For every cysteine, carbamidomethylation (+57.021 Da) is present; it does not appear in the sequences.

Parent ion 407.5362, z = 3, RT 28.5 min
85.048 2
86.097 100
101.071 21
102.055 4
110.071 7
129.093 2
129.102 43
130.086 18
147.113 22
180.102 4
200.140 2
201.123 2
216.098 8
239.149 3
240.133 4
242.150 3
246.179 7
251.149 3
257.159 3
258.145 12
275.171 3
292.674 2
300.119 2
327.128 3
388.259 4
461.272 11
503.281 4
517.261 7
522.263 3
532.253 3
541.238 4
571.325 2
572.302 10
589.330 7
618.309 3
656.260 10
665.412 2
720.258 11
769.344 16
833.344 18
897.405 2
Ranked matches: {"LM(ox)RDADDLQK": "99%"}
PTMs: oxidation on M2
Elemental formula: C49H85N15O19S
Theoretical neutral mass: 1219.5867 Da
Peak assignments:
  86.097 immonium L/I
  101.071 immonium Q
  129.102 y1-H2O
  130.086 y1-NH3
  147.113 y1
  242.150 internal LQ
  257.159 y2-H2O
  258.145 y2-NH3
  275.171 y2
  388.259 y3
  503.281 y4
  532.253 b4
  618.309 y5
  769.344 b7-CH4SO
  833.344 b7

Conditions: Protease used: trypsin. Instrument = Q Exactive Plus.